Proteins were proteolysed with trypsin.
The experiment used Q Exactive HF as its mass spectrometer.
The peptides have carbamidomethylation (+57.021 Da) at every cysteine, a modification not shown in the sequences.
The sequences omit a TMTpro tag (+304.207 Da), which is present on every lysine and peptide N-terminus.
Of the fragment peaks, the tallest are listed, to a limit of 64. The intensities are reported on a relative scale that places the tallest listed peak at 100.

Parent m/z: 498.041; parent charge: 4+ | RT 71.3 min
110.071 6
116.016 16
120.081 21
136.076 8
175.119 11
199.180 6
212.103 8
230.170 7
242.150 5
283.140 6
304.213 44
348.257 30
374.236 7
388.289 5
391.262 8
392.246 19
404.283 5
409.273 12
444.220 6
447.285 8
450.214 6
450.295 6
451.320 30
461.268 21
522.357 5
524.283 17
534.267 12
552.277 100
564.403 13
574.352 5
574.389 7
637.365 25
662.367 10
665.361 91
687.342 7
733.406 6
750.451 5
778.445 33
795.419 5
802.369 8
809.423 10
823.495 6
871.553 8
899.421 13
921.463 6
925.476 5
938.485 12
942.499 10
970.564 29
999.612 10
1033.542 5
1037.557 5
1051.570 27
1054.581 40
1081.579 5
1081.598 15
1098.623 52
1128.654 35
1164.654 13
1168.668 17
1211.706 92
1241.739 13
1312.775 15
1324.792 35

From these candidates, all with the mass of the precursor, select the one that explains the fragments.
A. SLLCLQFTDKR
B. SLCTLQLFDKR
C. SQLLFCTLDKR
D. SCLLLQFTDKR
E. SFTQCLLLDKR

D, peptide SCLLLQFTDKR.

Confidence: 99%
Fragment ions: y1 +R at 175.12 | y2++ +K at 304.21 | y4 +TD at 823.50 | y5 +F at 970.56 | y6 +Q at 1098.62 | y7 +L at 1211.71 | y8 +L at 1324.79 | b1 +S at 392.25 | b2 +C at 552.28 | b3 +L at 665.36 | b4 +L at 778.45 | y6-NH3 at 1081.60 | b2-H2O at 534.27 | a2 at 524.28 | a3 at 637.37 | a4 at 750.45 | int LQ at 242.15 | Imm-F at 120.08